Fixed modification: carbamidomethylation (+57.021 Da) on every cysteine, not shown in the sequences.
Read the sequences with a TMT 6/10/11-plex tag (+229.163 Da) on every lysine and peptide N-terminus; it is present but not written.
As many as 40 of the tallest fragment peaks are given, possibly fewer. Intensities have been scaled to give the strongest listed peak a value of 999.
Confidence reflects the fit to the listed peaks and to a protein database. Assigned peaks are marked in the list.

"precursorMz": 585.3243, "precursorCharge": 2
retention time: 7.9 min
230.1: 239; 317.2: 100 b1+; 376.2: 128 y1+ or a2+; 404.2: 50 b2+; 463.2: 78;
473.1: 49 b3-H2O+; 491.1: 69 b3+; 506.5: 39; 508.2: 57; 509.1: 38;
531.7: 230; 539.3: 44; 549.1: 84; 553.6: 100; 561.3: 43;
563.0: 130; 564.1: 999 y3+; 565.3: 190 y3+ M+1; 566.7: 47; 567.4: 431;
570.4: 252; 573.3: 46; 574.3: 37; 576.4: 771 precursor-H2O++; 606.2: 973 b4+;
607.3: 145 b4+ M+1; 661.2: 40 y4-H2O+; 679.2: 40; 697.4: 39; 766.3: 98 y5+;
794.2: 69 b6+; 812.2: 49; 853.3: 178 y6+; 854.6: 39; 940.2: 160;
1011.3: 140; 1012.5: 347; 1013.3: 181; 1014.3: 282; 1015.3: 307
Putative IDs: {"SSSDTSK": "near certain, 99%"}
Modifications: only the fixed ones
Matched intensity: 53%
Observed mass: 1168.634 Da
Order not shown by the fragments: T5-S6

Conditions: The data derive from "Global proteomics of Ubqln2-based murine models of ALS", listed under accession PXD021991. The study's record names Homo sapiens and Mus musculus. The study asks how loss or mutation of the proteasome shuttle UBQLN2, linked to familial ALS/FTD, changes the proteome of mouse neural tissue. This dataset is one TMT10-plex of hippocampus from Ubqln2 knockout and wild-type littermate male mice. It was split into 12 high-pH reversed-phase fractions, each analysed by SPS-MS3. Sample conditions: material: hippocampus; tmt channels: Ubqln2 knockout and wild type littermates mixed; method: TMT10-plex SPS-MS3, Orbitrap Fusion; fraction: 11. Peptides were produced with trypsin as the protease. MS/MS fragmentation: CID. Low-resolution MS/MS; allow 0.5 m/z on fragment masses.